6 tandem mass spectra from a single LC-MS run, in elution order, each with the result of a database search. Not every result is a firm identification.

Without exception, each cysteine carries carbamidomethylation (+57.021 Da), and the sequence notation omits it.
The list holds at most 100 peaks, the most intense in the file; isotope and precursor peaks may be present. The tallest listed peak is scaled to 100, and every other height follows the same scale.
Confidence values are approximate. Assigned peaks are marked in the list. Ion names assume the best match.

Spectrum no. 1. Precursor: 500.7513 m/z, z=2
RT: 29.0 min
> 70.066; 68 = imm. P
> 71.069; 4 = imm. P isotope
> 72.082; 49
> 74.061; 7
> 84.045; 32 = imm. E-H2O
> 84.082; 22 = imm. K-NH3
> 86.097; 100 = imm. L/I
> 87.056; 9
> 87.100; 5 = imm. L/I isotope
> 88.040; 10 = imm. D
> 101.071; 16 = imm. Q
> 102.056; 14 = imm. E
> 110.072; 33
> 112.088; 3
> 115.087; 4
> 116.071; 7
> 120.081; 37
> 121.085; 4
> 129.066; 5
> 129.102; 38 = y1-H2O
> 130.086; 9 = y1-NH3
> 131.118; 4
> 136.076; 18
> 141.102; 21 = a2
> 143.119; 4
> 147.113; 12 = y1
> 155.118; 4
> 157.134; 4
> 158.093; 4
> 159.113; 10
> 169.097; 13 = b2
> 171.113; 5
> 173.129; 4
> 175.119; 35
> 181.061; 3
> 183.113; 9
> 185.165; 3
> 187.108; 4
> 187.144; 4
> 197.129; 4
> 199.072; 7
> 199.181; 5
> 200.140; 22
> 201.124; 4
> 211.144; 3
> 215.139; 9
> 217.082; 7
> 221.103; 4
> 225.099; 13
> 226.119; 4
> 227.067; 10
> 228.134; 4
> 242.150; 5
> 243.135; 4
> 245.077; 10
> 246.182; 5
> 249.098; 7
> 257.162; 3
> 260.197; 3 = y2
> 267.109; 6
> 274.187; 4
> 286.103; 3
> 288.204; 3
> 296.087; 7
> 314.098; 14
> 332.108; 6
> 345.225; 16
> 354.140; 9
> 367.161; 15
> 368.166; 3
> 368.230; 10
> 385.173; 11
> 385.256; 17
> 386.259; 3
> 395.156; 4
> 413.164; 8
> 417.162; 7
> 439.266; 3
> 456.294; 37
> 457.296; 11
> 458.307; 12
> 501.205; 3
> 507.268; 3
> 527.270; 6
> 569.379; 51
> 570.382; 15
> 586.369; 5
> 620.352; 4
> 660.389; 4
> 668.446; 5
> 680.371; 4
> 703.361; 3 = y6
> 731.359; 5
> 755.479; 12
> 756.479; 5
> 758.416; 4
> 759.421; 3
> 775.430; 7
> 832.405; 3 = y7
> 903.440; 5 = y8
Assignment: PAEAQDELK
Certainty: about even, 40%

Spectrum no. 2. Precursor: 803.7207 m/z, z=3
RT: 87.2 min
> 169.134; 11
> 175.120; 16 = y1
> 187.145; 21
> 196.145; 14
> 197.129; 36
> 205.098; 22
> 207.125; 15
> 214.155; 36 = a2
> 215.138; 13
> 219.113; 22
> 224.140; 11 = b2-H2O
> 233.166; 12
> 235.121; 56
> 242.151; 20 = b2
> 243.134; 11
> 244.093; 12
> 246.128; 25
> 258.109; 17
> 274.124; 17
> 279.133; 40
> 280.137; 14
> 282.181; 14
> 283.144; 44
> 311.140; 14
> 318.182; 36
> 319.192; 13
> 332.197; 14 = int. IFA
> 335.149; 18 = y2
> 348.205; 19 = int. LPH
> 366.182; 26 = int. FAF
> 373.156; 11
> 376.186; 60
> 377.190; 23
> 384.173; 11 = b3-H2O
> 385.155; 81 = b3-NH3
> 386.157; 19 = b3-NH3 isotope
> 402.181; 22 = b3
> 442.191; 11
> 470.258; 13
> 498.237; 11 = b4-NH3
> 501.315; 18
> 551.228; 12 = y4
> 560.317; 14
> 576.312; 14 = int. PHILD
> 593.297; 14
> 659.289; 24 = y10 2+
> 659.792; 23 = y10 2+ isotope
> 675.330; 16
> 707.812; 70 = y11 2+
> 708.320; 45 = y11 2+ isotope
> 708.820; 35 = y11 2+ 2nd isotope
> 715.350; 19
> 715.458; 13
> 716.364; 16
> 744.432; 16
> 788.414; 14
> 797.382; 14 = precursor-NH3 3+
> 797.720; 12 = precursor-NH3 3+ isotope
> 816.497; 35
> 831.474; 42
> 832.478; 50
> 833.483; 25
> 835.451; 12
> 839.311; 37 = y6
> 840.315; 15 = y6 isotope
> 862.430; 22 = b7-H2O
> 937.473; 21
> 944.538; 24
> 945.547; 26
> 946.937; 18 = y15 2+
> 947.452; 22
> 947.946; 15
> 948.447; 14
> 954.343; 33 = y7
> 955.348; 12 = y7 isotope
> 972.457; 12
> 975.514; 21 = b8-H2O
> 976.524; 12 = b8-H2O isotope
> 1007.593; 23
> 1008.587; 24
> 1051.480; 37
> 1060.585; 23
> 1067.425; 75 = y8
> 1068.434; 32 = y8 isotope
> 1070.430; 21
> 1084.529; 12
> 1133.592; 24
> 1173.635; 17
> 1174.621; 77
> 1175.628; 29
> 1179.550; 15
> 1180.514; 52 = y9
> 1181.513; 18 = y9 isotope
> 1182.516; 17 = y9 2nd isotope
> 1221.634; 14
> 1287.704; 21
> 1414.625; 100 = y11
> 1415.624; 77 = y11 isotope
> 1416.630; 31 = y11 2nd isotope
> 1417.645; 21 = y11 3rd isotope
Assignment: QLCIFAFLPHILDCQSECR selected as M+2
Certainty: almost certain, 99%

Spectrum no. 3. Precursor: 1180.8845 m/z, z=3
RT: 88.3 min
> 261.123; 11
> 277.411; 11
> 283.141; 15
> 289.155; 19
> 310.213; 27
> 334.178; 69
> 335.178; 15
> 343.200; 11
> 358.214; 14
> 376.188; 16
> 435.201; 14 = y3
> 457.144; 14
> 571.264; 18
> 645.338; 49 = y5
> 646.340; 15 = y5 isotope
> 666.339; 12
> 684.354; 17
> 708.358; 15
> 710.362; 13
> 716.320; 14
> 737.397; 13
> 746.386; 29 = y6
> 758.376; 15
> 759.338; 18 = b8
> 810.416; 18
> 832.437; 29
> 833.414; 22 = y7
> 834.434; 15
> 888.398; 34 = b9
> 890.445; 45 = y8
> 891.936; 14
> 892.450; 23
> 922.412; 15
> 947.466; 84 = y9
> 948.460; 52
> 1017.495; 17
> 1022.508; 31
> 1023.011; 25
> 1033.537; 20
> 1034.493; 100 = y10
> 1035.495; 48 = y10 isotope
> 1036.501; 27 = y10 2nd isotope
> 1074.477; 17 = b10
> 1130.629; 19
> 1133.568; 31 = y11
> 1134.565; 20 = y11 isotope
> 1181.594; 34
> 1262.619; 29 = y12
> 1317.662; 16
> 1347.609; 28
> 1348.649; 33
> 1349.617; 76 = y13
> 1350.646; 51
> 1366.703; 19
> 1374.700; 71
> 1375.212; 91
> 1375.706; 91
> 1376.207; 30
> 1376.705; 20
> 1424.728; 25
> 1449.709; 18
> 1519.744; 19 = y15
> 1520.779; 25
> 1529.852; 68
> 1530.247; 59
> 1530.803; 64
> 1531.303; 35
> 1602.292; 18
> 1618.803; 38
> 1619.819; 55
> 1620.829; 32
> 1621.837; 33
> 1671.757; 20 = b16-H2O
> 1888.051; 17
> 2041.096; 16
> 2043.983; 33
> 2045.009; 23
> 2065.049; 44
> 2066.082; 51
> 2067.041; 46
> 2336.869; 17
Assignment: AGESVSEVEWVNLSDSAQMAVSEVSGGSTPLMER selected as M+2
Certainty: more likely than not, 75%
Could also be: AGESVSEVEWVN(+0.98)LSDSAQMAVSEVSGGSTPLMER selected as M+1 - less likely, 10%
The extra dalton could be deamidation or an isotope peak.

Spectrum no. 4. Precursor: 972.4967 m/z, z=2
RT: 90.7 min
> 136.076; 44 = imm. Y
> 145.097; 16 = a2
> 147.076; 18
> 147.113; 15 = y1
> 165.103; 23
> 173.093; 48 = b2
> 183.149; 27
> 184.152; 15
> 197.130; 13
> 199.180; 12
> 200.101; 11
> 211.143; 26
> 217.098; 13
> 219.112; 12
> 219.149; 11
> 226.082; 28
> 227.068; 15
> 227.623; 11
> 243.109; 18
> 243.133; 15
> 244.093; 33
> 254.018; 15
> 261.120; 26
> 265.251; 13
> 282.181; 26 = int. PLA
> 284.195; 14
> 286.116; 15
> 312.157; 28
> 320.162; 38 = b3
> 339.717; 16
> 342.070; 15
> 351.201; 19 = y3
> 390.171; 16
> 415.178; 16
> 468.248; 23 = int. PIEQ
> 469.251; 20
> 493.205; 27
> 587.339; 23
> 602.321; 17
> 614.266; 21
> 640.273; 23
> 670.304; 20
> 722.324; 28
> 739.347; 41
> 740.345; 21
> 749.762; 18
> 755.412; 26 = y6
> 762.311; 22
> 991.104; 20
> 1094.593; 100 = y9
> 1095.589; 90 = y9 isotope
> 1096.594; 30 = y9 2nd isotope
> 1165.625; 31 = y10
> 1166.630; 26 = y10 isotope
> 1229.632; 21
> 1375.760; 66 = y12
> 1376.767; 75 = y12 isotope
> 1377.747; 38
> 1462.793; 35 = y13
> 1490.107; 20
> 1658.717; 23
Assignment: TAFCSPLAPIEQYLFGK selected as M+2
Certainty: almost certain, 99%

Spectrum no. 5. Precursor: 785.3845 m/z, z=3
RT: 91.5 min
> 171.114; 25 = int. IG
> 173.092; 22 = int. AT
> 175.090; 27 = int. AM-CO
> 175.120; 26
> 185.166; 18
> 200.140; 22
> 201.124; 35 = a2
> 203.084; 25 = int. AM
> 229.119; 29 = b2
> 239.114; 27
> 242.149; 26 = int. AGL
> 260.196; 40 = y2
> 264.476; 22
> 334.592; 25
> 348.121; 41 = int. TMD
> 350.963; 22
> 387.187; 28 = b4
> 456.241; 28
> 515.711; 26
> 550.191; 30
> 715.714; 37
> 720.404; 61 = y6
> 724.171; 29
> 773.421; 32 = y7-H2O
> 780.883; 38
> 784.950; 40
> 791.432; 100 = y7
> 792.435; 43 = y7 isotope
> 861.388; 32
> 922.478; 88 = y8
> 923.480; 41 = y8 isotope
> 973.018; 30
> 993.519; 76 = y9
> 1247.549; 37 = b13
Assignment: LDGTIGCMVN(+0.98)GAGLAMATMDIIK selected as M+1
Certainty: highly likely, 90%

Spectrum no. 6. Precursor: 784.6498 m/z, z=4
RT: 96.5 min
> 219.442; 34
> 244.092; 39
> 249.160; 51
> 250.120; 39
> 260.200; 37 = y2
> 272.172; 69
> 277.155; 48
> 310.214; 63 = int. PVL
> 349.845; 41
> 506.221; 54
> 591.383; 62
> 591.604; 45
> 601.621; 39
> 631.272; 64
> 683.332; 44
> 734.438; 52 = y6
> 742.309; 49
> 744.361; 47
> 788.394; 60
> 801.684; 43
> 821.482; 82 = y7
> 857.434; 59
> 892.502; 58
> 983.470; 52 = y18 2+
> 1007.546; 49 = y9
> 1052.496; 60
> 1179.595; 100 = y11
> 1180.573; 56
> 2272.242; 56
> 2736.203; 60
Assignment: GMPVLPALNYLDLSDNELGDDASFDVLIK selected as M+1
Certainty: highly likely, 90%

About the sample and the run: The digestion used trypsin. Tandem mass spectra were obtained by HCD.